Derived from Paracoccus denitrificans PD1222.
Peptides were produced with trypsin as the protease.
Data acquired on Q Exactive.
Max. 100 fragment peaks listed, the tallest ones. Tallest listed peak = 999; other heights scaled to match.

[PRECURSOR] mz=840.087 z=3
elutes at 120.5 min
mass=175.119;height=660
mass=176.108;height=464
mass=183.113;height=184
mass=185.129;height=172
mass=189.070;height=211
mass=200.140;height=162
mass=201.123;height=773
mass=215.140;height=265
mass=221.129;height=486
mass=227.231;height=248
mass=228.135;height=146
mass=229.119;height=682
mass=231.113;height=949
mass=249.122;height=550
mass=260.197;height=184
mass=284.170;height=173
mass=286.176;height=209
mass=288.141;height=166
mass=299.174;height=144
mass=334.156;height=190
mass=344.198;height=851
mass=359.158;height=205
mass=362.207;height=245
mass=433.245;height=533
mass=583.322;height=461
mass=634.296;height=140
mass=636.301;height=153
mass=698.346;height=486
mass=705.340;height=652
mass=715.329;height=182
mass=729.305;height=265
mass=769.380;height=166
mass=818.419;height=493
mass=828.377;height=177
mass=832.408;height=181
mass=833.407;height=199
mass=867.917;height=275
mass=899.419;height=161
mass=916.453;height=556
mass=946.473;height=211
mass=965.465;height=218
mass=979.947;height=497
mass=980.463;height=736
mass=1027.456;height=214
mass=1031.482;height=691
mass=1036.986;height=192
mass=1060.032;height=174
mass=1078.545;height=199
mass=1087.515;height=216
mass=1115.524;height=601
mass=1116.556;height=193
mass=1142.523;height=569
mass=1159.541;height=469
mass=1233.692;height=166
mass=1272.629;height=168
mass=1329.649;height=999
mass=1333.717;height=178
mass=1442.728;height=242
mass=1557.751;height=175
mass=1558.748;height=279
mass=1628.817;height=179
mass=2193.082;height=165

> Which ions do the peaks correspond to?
{"y2 +HK": 284.170, "y5 +LDA": 583.322, "y6 +D": 698.346, "y7 +A": 769.380, "y8 +F": 916.453, "y9 +D": 1031.482, "y10 +Q": 1159.541, "y11 +I": 1272.629, "y12 +G": 1329.649, "y13 +L": 1442.728, "y14 +D": 1557.751, "y15 +A": 1628.817, "b2 +FT": 249.122, "b3 +L": 362.207, "b4 +A": 433.245, "y8-NH3": 899.419, "y10-NH3": 1142.523, "b2-H2O": 231.113, "b3-H2O": 344.198, "a2": 221.129, "internal VT-H2O": 183.113, "internal LA": 185.129, "internal VT": 201.123, "internal TL": 215.140, "internal DL": 229.119, "internal TLA": 286.176, "internal GIQ": 299.174, "internal TDAA": 359.158, "y14 isotope": 1558.748}

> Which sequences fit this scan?
FTLAVTDAAADLGIQDFADLDAHK
Probability correct: 99%

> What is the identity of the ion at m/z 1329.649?
Ion: y12. m/z: 1329.649. Corresponds to the last 12 residues (GIQDFADLDAHK), charge 1+.

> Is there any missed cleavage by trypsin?
Missed sites: 0.